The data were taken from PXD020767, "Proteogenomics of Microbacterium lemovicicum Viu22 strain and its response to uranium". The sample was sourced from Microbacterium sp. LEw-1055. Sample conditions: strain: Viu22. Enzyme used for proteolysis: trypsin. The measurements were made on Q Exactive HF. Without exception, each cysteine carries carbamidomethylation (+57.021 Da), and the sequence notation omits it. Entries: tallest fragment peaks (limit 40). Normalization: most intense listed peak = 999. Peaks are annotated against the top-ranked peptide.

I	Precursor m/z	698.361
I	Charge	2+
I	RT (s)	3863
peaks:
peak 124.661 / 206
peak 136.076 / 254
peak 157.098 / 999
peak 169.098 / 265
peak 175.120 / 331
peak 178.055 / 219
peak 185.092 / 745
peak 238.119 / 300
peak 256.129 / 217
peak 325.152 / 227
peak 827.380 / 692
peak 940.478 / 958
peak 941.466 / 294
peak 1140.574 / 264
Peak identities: y1 = 175.120 | y7 = 827.380 | y8 = 940.478 | y10 = 1140.574 | b2 = 185.092 | b3 = 256.129 | b3-H2O = 238.119 | b4-H2O = 325.152 | a2 = 157.098 | int(PA) = 169.098 | imm. Y = 136.076
Call: SPASLLTTYSAER - very likely, 90%
Modifications: none
Theoretical neutral mass: 1394.7042 Da
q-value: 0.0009